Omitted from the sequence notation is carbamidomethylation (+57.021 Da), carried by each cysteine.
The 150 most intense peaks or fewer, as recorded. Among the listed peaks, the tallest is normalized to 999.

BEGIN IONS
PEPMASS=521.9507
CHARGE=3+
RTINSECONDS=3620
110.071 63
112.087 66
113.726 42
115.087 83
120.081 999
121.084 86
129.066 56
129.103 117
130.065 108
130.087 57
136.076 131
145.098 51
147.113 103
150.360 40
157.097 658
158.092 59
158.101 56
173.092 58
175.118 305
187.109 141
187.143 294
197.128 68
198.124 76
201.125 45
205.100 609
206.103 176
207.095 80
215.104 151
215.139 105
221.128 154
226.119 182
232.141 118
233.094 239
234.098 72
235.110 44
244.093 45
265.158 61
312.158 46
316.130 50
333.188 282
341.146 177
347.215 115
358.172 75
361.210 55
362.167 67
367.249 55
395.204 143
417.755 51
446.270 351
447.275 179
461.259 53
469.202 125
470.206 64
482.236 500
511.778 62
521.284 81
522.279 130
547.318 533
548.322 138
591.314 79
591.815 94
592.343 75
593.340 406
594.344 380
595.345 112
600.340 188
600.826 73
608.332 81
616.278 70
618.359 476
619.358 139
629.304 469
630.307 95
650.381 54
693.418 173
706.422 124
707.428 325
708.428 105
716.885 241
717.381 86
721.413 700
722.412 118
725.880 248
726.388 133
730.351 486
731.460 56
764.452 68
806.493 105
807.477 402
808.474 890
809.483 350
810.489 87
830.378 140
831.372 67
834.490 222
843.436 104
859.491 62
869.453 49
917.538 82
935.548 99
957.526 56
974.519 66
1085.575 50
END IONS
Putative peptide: LPRPWALTFSYGR - firm, 99%
Mods: none; Molecular formula: C75H110N20O17; Mass error: -3.5 ppm; Explained intensity: 34%; Bond coverage: 10 of 12; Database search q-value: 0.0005; Residues the ladder does not order: P2-R3, P4-W5
Fragment ions:
- y1 +R, 175.118
- y2 +G, 232.141
- y3 +Y, 395.204
- y4 +S, 482.236
- y5 +F, 629.304
- y6 +T, 730.351
- y7 +L, 843.436
- y12++, 725.880
- b3 +LPR, 367.249
- b5 +PW, 650.381
- b6 +A, 721.413
- b6++, 361.210
- b7 +L, 834.490
- b7++, 417.755
- b8 +T, 935.548
- y1-NH3, 158.092
- y12-H2O++, 716.885
- b8-H2O, 917.538
- a6, 693.418
- internal PRPWA, 608.332
- immonium R-NH3, 112.087
- immonium F, 120.081
- immonium Y, 136.076
- immonium F iso1, 121.084
- y5 iso1, 630.307
- y12-H2O++ iso1, 717.381
- b6 iso1, 722.412
- y12++ iso1, 726.388

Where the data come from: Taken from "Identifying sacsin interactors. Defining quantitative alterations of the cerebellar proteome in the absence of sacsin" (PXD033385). The study's record names Homo sapiens and Mus musculus. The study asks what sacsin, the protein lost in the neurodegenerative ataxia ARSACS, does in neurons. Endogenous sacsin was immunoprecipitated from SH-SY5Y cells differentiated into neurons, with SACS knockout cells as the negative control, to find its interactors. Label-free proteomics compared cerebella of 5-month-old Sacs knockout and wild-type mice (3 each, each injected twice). Recorded for this sample: strain: C57BL/6; material: cerebellum; genotype: wild type; extract: whole tissue lysate (8 M urea); method: Orbitrap Exploris 480. Cleavage enzyme: trypsin. Note that fragmentation was by HCD.